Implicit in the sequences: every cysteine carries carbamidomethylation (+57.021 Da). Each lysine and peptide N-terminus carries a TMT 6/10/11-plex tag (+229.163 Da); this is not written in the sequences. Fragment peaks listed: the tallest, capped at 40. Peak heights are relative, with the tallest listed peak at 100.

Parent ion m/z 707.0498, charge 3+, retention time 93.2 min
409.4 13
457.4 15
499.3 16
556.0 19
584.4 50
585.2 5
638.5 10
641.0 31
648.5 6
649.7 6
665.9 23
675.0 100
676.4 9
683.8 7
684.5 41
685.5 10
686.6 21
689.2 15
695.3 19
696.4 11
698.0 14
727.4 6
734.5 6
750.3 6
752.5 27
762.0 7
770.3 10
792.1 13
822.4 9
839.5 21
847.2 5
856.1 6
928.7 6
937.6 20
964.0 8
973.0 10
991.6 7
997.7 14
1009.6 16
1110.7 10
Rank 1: QVPSELGGLGLSNTQYAR (prob. 0.99)
Modifications: only the fixed ones
Calculated monoisotopic mass: 2118.1272 Da
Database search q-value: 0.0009
Protein: Very long-chain specific acyl-CoA dehydrogenase, mitochondrial (Acadvl, P50544)
Species: Mus musculus
Precursor neutral mass: 2118.128 Da
Termini: one end was not made by the enzyme
Peak assignments:
- y13++ or b12-H2O++, 675.0
- b10++, 584.4
- b12++, 684.5
- b11++, 641.0
- y6 or b5-H2O, 752.5
- y7, 839.5
- b16++, 937.6
- b9++, 556.0
- y9, 1009.6
- b2, 457.4
- b8, 997.7
- b14++, 792.1
- y3, 409.4
- y5, 638.5
- b17++, 973.0
- b9, 1110.7
- y9-H2O, 991.6
- b15++, 856.1
- y6-H2O, 734.5
- b16-H2O++, 928.7
- b15-H2O++, 847.2

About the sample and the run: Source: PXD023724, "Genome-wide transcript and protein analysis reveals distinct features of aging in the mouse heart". The sample originates from Mus musculus. Experimental condition: strain: Diversity Outbred; material: heart; mixed in run: 10 mice of ages 6, 12 and 18 months, both sexes. Digestion of the proteins employed trypsin. MS/MS on Orbitrap Fusion, fragmentation by CID. Expect fragment mass errors of up to 0.5 m/z.